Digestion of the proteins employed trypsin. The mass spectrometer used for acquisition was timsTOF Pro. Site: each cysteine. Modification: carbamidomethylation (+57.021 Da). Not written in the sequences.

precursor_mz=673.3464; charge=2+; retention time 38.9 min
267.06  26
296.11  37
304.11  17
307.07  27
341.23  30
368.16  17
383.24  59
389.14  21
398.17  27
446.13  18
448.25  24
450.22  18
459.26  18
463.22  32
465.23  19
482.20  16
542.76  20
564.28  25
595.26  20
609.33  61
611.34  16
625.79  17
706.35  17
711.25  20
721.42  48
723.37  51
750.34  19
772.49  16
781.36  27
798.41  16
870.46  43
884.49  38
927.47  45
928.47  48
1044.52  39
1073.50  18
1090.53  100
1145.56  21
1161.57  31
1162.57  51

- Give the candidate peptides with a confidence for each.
  * ALAYGFNPEHVK, almost certain, 99%

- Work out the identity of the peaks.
  - 368.16: int. YGF
- 383.24: y3+
- 609.33: y5+
- 706.35: y6-NH3+
- 723.37: y6+
- 870.46: y7+
- 927.47: y8+
- 928.47: y8+ isotope
- 1073.50: y9-NH3+
- 1090.53: y9+
- 1161.57: y10+

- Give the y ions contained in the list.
  y3, y5, y6, y7, y8, y9 and y10.

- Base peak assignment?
  m/z 1090.53 is labelled y9+, which refers to the last 9 residues (YGFNPEHVK), charge 1+.

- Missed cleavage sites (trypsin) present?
  The peptide contains none.

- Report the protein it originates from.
  Methanethiol oxidase (sbp1, A0ABM3ERD8, Salmo salar), residues 226 to 237.